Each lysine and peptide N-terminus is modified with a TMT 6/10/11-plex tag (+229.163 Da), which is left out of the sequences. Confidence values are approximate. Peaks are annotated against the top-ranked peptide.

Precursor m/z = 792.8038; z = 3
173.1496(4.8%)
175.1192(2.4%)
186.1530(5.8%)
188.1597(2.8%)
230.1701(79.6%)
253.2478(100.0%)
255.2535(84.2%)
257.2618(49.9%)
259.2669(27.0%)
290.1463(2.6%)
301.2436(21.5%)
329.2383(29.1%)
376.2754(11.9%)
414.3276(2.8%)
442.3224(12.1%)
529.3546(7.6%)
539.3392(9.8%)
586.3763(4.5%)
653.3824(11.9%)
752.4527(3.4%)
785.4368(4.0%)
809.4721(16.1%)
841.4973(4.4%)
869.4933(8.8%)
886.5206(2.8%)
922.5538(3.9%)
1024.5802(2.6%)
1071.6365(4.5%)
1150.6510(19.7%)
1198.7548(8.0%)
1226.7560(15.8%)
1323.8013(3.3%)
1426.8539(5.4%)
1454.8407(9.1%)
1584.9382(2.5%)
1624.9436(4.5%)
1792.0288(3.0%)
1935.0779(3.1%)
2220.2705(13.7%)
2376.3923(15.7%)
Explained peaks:
m/z 230.1701: cleaved tag
m/z 301.2436: a1
m/z 329.2383: b1
m/z 376.2754: y1
m/z 414.3276: a2
m/z 442.3224: b2
m/z 529.3546: b3
m/z 539.3392: y2
m/z 586.3763: b4
m/z 653.3824: y3
m/z 752.4527: y4
m/z 809.4721: y5
m/z 841.4973: a7
m/z 869.4933: b7
m/z 922.5538: y6
m/z 1024.5802: y15²⁺
m/z 1150.6510: y8
m/z 1198.7548: a8
m/z 1226.7560: b8
m/z 1323.8013: b9
m/z 1426.8539: a10
m/z 1454.8407: b10
m/z 1624.9436: b12
m/z 1935.0779: y14
m/z 2376.3923: precursor
Putative IDs:
* VISGPGEKPMIGVNYK - 0.99
Modifications: only the fixed ones
Chemical formula: C100[13C]12H185N22[15N]3O28S
Calculated mass: 2375.3855 Da
Matched intensity: 50%
Bond coverage: 13 of 15
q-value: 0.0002
Taxon: Pisum sativum
Order not fixed by the main ion series: P5-E7

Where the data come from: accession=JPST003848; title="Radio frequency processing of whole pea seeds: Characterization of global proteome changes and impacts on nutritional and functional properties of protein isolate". The sample comes from Lathyrus oleraceus subsp. oleraceus. Digestion of the proteins employed trypsin. Mass spectrometer used: Q Exactive.